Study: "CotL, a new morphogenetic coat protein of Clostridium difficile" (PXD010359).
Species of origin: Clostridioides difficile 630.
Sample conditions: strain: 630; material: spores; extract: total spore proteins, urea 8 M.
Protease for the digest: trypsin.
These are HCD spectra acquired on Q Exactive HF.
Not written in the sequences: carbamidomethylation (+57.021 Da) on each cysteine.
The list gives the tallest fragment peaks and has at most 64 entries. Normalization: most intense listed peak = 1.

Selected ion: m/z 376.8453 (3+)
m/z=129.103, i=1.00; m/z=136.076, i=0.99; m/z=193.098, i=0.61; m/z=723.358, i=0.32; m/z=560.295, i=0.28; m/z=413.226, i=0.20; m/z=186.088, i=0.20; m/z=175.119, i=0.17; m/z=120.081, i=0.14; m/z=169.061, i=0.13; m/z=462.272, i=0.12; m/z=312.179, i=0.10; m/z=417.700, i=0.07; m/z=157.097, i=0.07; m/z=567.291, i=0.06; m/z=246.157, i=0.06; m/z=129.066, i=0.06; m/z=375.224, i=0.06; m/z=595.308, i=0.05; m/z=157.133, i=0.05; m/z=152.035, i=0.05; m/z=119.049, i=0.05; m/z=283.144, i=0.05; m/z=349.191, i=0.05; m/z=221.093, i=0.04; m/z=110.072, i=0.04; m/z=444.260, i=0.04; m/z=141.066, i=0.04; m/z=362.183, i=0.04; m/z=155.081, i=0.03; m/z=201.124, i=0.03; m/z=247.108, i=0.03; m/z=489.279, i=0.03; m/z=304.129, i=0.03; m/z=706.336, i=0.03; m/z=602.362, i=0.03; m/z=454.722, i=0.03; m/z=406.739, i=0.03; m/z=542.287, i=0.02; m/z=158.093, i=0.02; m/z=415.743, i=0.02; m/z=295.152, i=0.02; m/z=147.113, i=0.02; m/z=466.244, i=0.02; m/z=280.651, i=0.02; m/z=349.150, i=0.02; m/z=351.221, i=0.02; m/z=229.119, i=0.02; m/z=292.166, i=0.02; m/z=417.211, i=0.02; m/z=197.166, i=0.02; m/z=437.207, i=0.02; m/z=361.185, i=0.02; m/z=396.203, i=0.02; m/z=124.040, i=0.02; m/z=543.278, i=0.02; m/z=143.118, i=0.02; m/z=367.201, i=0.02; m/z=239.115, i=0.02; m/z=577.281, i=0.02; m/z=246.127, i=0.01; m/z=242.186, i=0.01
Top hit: GYGQYFTHR (99%)
Theoretical neutral mass: 1127.5148 Da
Mass error: -0.7 ppm
Matched intensity: 58%
Backbone bonds with an ion: 6 of 8
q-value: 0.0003
Source protein: Peptidase, M24 family (CD630_26130, Q182U6)
Protein's organism: Clostridioides difficile
Precursor neutral mass: 1127.514 Da
Order not shown by the fragments: G1-Y2, G3-Q4
Labelled peaks:
110.07	imm(H)
120.08	imm(F)
136.08	imm(Y)
158.09	y1-NH3
175.12	y1
186.09	GQ internal
193.10	a2
221.09	b2
239.12	TH internal
280.65	y4^2
295.15	y2-NH3
312.18	y2
349.15	YGQ internal
362.18	y5^2
396.20	y3-NH3
413.23	y3
417.21	y6-H2O^2
417.70	y6-NH3^2
454.72	y7^2
542.29	y4-H2O
560.30	y4
706.34	y5-NH3
723.36	y5